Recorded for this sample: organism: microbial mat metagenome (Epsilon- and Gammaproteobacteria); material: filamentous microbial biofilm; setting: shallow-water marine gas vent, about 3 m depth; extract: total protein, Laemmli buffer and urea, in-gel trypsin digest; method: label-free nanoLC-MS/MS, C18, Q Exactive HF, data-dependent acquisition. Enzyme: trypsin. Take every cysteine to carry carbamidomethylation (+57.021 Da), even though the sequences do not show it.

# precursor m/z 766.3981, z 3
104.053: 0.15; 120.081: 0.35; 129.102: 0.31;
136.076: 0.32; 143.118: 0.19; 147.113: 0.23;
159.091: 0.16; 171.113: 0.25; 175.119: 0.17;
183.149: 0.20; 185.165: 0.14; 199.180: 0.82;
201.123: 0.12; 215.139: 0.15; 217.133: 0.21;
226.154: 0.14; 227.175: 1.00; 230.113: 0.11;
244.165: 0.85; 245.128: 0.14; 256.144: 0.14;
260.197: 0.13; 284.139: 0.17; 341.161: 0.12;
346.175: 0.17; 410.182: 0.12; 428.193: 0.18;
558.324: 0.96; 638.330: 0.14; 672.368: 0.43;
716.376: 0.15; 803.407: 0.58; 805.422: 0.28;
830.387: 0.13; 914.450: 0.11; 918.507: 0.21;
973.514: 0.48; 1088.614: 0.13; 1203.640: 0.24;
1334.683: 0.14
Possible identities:
#1 ILMPWGSPIGSGQGLMNPSNLK, very likely, 90%
Formula: C102H165N27O29S2
Explained intensity: 58%
Bonds covered: 7 of 21
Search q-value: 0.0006
Fragment matches: Imm-M (104.053), y1-H2O (129.102), internal IG-CO (143.118), y1 (147.113), Imm-W (159.091), internal IG (171.113), a2 (199.180), b2 (227.175), internal PW-CO (256.144), y2 (260.197), internal PW (284.139), internal PWG (341.161), internal PWGS (428.193), y5 (558.324), internal PWGSPI (638.330), y6 (672.368), y7 (803.407), y9 (973.514)